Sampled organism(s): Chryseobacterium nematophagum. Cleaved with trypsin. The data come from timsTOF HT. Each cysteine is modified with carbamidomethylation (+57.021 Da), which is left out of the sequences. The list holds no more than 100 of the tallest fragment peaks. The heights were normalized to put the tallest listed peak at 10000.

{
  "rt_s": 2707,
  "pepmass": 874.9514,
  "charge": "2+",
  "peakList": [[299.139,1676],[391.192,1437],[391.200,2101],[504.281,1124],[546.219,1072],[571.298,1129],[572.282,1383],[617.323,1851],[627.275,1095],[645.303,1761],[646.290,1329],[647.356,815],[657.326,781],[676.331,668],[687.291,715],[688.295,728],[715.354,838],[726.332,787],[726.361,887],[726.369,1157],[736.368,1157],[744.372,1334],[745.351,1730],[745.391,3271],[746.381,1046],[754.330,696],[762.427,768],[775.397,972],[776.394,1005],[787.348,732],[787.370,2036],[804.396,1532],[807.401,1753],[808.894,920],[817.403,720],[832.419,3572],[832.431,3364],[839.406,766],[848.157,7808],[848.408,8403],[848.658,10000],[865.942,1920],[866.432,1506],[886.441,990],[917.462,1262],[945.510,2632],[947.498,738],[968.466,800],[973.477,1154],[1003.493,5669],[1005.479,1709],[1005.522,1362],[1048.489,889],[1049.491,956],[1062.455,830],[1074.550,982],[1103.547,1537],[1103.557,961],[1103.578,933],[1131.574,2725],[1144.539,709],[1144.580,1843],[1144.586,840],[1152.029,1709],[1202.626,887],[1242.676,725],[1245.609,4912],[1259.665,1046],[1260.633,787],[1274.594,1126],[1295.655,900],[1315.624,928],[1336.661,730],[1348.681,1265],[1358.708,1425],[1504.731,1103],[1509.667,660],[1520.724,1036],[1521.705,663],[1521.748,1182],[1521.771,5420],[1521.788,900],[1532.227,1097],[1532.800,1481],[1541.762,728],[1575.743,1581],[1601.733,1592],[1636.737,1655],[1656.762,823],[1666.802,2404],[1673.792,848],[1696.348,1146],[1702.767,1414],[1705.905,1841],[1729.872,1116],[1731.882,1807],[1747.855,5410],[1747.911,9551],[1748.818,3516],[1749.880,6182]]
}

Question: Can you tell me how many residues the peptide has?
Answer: Number of residues: 15.

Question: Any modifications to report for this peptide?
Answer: No.

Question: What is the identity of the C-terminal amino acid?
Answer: Lysine, K.

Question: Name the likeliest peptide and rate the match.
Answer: VQYLNGELSPEQIMK
Confidence: high

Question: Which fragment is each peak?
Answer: {"b(3)": 391.200, "b(4)": 504.281, "b(6)-H2O": 657.326, "y(6)": 745.391, "a(7)": 776.394, "b(7)-NH3": 787.370, "b(7)": 804.396, "y(7)": 832.419, "p-H2O 2+": 865.942, "p-NH3 2+": 866.432, "b(8)": 917.462, "y(8)": 945.510, "y(9)": 1074.550, "y(10)": 1131.574, "y(11)": 1245.609, "y(12)": 1358.708, "y(13)-NH3": 1504.731, "y(13)": 1521.771}

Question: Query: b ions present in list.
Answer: b3, b4, b7 and b8.

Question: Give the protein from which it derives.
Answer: Glycerophosphodiester phosphodiesterase (D1632_14830, A0A3M7L9Z6), residues 171 to 185; number of other genes with the same peptide: 1.

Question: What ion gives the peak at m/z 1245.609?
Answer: The signal at m/z 1245.609 is annotated y(11): the last 11 residues (NGELSPEQIMK), charge 1+.

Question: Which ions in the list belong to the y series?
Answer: y6, y7, y8, y9, y10, y11, y12 and y13.